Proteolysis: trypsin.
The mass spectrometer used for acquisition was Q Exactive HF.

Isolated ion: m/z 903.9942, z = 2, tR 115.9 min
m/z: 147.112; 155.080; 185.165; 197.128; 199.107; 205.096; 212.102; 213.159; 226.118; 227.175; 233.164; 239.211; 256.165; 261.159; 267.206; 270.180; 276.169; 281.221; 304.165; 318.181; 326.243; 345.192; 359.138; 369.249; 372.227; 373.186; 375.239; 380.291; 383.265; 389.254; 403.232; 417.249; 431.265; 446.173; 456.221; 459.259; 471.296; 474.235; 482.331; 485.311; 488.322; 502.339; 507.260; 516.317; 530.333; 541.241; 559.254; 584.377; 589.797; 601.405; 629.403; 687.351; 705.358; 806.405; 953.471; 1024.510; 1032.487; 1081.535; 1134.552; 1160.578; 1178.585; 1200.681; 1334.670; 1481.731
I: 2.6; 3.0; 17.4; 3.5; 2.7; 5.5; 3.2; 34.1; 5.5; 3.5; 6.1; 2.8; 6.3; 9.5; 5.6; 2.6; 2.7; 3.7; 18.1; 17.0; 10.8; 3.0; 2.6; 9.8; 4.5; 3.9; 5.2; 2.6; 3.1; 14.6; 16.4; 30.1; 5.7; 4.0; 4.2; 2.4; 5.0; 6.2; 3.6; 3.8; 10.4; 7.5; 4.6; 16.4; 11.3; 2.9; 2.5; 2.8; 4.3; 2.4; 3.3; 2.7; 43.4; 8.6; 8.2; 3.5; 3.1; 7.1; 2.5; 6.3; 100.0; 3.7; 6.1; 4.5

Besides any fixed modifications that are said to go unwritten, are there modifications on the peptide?
Yes, the peptide has carbamidomethylation on C14.

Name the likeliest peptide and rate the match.
VIIFGVPGAFTPTC[+57.0215]SLK
Estimated probability: 99%

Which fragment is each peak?
y1 at 147.112, PG internal at 155.080, a2 at 185.165, VP internal at 197.128, TP internal at 199.107, FG internal at 205.096, b2 at 213.159, PGA internal at 226.118, II internal at 227.175, IF-CO internal at 233.164, IF internal at 261.159, FGV internal at 304.165, IFG internal at 318.181, b3 at 326.243, PTC[+57.0215] internal at 359.138, PGAF internal at 373.186, IFGV internal at 417.249, IIFG internal at 431.265, PTC[+57.0215]S internal at 446.173, PGAFT internal at 474.235, a5 at 502.339, y4 at 507.260, b5 at 530.333, PTC[+57.0215]SL internal at 559.254, y11++ at 589.797, a6 at 601.405, b6 at 629.403, y6-H2O at 687.351, y6 at 705.358, y7 at 806.405, y8 at 953.471, y9 at 1024.510, y10 at 1081.535, y11-H2O at 1160.578, y11 at 1178.585, y13 at 1334.670, y14 at 1481.731

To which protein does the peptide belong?
Glutaredoxin-dependent peroxiredoxin (LOC100499771, C6SWE0), residues 38 to 54 (shared; other genes: 2).

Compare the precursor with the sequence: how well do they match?
Error -0.6 ppm vs. calculated m/z 903.9948.

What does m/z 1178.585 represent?
m/z 1178.585 is identified as y11, representing the last 11 residues (PGAFTPTCSLK), charge 1+.

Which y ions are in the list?
y1, y4, y6, y7, y8, y9, y10, y11, y13 and y14.